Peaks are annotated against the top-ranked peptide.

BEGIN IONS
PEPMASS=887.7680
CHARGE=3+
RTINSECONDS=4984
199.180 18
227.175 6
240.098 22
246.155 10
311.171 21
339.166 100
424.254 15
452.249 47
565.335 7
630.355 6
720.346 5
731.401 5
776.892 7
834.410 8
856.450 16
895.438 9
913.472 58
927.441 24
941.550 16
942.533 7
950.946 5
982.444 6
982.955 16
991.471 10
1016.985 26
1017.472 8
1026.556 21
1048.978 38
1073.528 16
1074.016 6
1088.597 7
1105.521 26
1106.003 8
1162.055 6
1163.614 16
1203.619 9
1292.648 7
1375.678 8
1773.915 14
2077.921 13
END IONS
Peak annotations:
* 199.180 = int. LL-28
* 227.175 = int. LL
* 240.098 = b2
* 246.155 = y2
* 311.171 = a3
* 339.166 = b3
* 424.254 = a4
* 452.249 = b4
* 565.335 = b5
* 630.355 = y6
* 720.346 = y13^2+
* 776.892 = y14^2+
* 834.410 = y15^2+
* 856.450 = y8
* 895.438 = y17-64^2+
* 913.472 = y9
* 927.441 = y17^2+
* 982.955 = y18-17^2+
* 991.471 = y18^2+
* 1016.985 = y19-64^2+
* 1026.556 = y10
* 1048.978 = y19^2+
* 1073.528 = y20-64^2+
* 1105.521 = y20^2+
* 1162.055 = y21^2+
* 1163.614 = y11
* 1292.648 = y12
Candidate sequences:
1. [-17.0265]-QQVLLDQGEDIM[+15.9949]EHLGPELAAEAR	near certain, 99%
Elemental formula: C113H181N31O41S
Theoretical neutral mass: 2660.2752 Da
Precursor error: +2.6 ppm
Bonds covered: 16 of 23
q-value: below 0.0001
Protein match: HECT-type E3 ubiquitin transferase (SMACR_06263, A0A8S8ZDN5)
Position in protein: 2981-3004
Residues the ladder does not order: Q1-Q2, G8-E9, P17-E18, L19-E22, A23-R24

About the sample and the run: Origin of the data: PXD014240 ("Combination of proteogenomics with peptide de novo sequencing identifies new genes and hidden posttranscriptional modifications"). Sample from Sordaria macrospora. Conditions of this sample: strain: R19027 (wild type); genotype: wild type; genome: PRJNA391581; material: mycelium; time: 7 days; medium: BMM liquid medium; method: trypsin digestion, pH 8. The proteins were cleaved with trypsin.